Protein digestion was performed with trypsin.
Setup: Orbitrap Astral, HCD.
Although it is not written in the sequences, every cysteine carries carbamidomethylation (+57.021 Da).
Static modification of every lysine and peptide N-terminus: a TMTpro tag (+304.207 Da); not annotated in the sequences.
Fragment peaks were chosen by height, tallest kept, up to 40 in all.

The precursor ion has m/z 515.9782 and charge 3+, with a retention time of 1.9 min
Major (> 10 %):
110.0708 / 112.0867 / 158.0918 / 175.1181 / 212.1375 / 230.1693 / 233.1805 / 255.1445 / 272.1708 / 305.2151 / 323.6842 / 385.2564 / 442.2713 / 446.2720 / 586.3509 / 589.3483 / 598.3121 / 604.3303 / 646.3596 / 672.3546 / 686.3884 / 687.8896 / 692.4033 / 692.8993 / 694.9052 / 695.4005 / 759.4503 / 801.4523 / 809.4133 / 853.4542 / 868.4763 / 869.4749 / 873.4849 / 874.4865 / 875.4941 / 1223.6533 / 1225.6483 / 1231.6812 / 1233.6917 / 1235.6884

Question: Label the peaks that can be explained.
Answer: Imm-R-NH3 (112.0867), y1-NH3 (158.0918), y1 (175.1181), tag ion (305.2151), y6^2 (323.6842), y4 (446.2720), b5^2 (586.3509), y6 (646.3596), y7 (809.4133)

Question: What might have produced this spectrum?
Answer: KYAEAVTR (confidence 99%)

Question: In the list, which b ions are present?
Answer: b5.

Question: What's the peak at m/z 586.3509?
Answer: That peak, m/z 586.3509, is b5^2: the first 5 residues (KYAEA), charge 2+.